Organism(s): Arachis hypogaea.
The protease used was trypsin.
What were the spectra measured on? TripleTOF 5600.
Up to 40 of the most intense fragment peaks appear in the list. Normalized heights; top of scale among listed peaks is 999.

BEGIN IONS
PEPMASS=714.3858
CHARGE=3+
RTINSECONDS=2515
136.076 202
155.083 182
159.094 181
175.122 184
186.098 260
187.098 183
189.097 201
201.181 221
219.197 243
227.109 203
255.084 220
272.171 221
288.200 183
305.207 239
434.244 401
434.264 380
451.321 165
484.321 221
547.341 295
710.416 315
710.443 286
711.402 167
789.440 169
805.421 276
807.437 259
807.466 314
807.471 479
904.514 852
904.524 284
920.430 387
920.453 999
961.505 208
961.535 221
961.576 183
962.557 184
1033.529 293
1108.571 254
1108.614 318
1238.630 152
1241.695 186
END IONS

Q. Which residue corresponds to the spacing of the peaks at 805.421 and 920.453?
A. Peak-to-peak difference 115.032; matches aspartate (D), residue mass 115.027.

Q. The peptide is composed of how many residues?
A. Residues: 17.

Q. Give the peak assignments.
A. y1 = 175.122; y2 = 272.171; y4 = 484.321; y6 = 710.416; y7 = 807.471; y8 = 904.524; y9 = 961.535; y10 = 1108.614; b2 = 547.341; b5 = 805.421; b6 = 920.453; b7 = 1033.529

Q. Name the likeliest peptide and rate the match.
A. (+304.21)-ELSGNDIFGPPPEIVPR (secure, 99%)

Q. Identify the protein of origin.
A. DUF4057 domain-containing protein (Ahy_A10g050278, A0A445B915), residues 166 to 182; the same sequence is also encoded elsewhere (other genes: 1).

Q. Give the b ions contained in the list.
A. b2, b5, b6 and b7.

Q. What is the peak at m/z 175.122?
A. m/z 175.122, ion y1, the last residue (R), charge 1+.

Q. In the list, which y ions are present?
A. y1, y2, y4, y6, y7, y8, y9 and y10.